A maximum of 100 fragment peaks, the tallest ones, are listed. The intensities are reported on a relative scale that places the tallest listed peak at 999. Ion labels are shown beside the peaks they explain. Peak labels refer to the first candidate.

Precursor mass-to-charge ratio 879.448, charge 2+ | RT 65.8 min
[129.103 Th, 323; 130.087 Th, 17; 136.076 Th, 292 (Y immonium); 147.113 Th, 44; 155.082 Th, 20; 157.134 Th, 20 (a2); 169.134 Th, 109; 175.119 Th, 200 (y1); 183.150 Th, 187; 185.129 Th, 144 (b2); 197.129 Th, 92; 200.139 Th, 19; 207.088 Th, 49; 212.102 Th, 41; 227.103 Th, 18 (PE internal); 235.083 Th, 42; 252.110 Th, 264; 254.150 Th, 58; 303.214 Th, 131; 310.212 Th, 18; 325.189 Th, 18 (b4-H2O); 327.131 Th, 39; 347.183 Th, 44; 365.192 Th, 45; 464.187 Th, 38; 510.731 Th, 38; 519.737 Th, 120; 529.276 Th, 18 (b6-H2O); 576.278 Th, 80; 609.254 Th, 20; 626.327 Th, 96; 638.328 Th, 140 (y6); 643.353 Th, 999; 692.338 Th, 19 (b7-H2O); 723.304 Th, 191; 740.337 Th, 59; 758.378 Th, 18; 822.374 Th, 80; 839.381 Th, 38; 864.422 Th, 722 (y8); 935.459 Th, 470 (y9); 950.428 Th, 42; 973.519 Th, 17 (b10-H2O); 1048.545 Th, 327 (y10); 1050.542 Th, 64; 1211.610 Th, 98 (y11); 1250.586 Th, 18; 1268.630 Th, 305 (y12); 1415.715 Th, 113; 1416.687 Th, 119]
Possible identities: {"LAGTFGYLAPEYAATGR": "99%"}
Formula: C81H120N20O24
Share of listed intensity explained: 43%
Bond coverage: 8 of 16
Residues whose order the peaks leave open: L1-A2, G3-F5, P10-E11, Y12-G16

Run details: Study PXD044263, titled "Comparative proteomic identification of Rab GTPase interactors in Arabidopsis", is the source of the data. Derived from Arabidopsis thaliana. The sample: strain: Col-0; material: roots; treatment: naphthyl acetic acid; dose: 5 µM; time: 3 days after treatment (17 days growth); medium: 0.3x Murashige and Skoog, 1% sucrose, liquid; extract: anti-GFP co-immunoprecipitation of crosslinked microsomes. Enzyme: trypsin. Measured on Q Exactive.